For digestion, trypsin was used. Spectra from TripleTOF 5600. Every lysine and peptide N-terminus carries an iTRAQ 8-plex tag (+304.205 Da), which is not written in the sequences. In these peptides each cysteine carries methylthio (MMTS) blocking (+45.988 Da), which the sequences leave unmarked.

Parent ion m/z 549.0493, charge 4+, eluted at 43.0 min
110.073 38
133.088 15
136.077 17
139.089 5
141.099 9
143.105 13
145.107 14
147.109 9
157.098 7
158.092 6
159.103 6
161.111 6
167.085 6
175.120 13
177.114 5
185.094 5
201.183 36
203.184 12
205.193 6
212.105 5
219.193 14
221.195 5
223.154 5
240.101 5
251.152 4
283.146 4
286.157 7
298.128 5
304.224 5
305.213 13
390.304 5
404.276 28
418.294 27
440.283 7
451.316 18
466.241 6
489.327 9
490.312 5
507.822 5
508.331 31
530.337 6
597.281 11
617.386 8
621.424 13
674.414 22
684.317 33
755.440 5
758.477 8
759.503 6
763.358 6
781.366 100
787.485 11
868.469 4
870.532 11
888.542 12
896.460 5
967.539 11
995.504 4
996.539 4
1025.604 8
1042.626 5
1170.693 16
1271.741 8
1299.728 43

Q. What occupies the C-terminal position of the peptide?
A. It is arginine (R).

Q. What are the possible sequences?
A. VLSRPNAQELPSMYQR, probability 99%

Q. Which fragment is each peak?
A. immonium Y (136.077); y1-NH3 (158.092); y1 (175.120); intact tag (305.213); b1 (404.276); y3 (466.241); y4 (597.281); y5 (684.317); b11²⁺ (755.440); y6-H2O (763.358); y6 (781.366); b7-NH3 (1025.604); b7 (1042.626); b8 (1170.693); a9 (1271.741); b9 (1299.728)

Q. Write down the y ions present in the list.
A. y1, y3, y4, y5 and y6.

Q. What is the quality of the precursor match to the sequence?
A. Against the calculated m/z of 549.0492, the error is +0.1 ppm.

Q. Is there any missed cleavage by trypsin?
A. Zero missed sites.

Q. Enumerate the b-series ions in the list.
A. b1, b7, b8, b9 and b11.